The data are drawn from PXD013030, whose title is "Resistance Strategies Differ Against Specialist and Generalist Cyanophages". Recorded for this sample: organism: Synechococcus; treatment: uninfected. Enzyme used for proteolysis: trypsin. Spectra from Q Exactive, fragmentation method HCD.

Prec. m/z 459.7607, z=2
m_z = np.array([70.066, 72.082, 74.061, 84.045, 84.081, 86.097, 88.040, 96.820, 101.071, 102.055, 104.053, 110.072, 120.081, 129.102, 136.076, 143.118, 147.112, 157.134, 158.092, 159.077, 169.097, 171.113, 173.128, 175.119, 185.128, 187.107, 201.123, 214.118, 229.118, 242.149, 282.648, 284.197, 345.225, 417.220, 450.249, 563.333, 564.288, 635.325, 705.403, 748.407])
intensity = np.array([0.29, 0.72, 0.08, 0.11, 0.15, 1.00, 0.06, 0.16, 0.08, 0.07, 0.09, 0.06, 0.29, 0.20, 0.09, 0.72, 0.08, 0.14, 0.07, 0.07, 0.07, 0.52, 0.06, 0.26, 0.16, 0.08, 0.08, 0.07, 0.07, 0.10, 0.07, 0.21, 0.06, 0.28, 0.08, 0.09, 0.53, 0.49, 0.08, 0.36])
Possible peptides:
1. AVLAFGGQR (confident, 99%)
Mods: none
Mass error: -1.6 ppm
Explained intensity: 73%
Bond coverage: 5 of 8
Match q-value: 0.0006
Observed mass: 917.507 Da
Assigned peaks:
* 175.12 = y1
* 417.22 = y4
* 564.29 = y5
* 282.65 = y5^2+
* 635.33 = y6
* 748.41 = y7
* 171.11 = b2
* 284.20 = b3
* 158.09 = y1-NH3
* 143.12 = a2
* 157.13 = int. LA-CO
* 185.13 = int. LA
* 72.08 = imm(V)
* 84.05 = imm(Q-NH3)
* 86.10 = imm(L/I)
* 101.07 = imm(Q)
* 120.08 = imm(F)